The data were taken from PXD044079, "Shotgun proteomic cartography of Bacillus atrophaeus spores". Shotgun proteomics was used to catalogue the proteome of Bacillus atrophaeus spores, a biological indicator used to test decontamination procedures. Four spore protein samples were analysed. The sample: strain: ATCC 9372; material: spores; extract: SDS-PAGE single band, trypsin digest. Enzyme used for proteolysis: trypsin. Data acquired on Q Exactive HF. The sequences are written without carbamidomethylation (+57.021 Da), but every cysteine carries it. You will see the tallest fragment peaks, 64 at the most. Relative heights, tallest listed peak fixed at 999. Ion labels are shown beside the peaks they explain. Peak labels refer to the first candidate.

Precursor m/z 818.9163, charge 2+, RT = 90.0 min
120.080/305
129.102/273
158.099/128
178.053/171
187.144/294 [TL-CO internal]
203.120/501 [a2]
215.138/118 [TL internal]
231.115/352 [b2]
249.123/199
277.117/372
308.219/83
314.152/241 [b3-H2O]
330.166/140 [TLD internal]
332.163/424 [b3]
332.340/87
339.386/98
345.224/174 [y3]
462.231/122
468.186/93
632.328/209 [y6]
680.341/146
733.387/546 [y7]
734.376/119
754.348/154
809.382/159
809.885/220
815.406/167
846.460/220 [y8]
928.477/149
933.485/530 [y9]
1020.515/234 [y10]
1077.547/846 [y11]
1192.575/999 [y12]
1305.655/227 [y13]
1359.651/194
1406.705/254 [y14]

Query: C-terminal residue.
R, arginine.

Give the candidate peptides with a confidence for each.
* MVTLDGSSLTTADVAR: confident

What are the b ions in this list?
b2 and b3.